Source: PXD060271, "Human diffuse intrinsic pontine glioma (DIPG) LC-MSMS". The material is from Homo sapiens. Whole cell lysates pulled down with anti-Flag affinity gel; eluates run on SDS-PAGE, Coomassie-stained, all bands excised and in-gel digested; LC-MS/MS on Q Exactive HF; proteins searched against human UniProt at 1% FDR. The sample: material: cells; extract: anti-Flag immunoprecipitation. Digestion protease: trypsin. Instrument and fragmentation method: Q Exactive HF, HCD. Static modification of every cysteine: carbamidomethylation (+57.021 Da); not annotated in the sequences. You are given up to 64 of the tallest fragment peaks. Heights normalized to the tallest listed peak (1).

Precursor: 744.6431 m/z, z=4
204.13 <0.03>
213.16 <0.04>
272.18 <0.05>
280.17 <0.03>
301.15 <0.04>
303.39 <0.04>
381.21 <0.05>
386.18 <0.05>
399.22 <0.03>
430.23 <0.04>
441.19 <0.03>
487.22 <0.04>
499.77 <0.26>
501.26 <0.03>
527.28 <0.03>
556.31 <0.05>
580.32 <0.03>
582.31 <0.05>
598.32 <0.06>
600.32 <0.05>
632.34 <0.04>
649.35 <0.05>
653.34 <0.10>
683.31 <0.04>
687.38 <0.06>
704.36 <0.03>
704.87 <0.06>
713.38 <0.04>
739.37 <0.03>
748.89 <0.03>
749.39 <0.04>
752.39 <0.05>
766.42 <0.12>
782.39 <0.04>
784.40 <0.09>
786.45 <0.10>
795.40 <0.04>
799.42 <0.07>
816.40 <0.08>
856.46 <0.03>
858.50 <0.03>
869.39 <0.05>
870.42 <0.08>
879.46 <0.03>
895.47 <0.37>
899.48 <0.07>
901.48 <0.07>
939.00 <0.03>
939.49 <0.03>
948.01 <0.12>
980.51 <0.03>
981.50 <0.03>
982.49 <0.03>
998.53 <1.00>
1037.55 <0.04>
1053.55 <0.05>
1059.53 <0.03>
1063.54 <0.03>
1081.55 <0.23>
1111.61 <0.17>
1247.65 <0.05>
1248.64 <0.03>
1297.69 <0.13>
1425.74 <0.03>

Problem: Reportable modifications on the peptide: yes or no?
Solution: No.

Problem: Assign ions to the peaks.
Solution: y2 +GK = 204.13 | y4 +PE = 430.23 | y6 +TR = 687.38 | y7 +V = 786.45 | y8 +D = 901.48 | y9 +P = 998.53 | y9++ = 499.77 | y10 +L = 1111.61 | y10++ = 556.31 | y11 +W = 1297.69 | y11++ = 649.35 | y12 +Q = 1425.74 | y12++ = 713.38 | y13++ +A = 748.89 | y14++ +T = 799.42 | y16++ +SL = 899.48 | y17++ +P = 948.01 | y17+++ = 632.34 | b2 +LV = 213.16 | b5 +MTH = 582.31 | b6 +A = 653.34 | b7 +L = 766.42 | b8 +E = 895.47 | b9 +W = 1081.55 | y9-H2O = 980.51 | y9-NH3 = 981.50 | y12-NH3++ = 704.87 | y17-H2O++ = 939.00 | y17-NH3++ = 939.49 | b9-H2O = 1063.54 | a9 = 1053.55 | int TAQ = 301.15 | int AQW = 386.18 | int PSLT = 399.22 | int MTHA = 441.19 | int PSLTAQ = 598.32 | y13++ iso1 = 749.39

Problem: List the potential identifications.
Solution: LVMTHALEWPSLTAQWLPDVTRPEGK (firm)

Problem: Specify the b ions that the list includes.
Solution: b2, b5, b6, b7, b8 and b9.

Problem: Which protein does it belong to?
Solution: Histone-binding protein RBBP4 (RBBP4, Q09028), residues 34 to 59.

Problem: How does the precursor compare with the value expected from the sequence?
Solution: That is an error of +1.9 ppm, since the calculated m/z is 744.6417.